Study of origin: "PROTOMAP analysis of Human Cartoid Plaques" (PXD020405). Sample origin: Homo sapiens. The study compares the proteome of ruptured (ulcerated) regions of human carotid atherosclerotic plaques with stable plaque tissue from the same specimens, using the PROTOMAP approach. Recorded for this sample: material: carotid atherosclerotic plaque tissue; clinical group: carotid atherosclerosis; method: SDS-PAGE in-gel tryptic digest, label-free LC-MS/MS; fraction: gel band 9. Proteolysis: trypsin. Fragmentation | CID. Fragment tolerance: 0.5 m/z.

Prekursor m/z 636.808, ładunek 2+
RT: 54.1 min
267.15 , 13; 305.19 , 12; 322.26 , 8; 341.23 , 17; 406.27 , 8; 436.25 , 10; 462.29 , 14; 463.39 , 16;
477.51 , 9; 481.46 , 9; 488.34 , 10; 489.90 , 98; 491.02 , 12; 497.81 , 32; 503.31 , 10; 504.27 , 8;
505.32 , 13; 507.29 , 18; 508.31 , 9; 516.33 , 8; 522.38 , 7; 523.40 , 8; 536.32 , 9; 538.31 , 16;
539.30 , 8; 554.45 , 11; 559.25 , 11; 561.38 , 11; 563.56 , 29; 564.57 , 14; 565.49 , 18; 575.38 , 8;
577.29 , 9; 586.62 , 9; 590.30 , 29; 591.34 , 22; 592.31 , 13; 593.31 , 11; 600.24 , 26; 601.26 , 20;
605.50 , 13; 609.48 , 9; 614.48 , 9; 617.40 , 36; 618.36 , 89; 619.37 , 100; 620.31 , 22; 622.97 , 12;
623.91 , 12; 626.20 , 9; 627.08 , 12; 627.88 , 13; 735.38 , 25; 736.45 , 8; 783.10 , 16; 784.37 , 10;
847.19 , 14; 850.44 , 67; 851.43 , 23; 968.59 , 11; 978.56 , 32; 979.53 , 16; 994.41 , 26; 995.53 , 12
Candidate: FFKDVESDSAK
Confidence: confident
Modified residues: none
Calculated mass: 1271.6034 Da
Bonds covered: 5 of 10
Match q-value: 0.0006
Species: Homo sapiens
Observed mass: 1271.601 Da
Cleavage: one end was not made by the enzyme
Labelled peaks:
267.15 a2
305.19 y3
406.27 b3-NH3
489.90 y9++
507.29 y5
538.31 b4
619.37 b5-H2O
627.88 prec-H2O++
735.38 y7
736.45 y7 13C
850.44 y8
851.43 y8 13C
968.59 b8
978.56 y9
979.53 y9 13C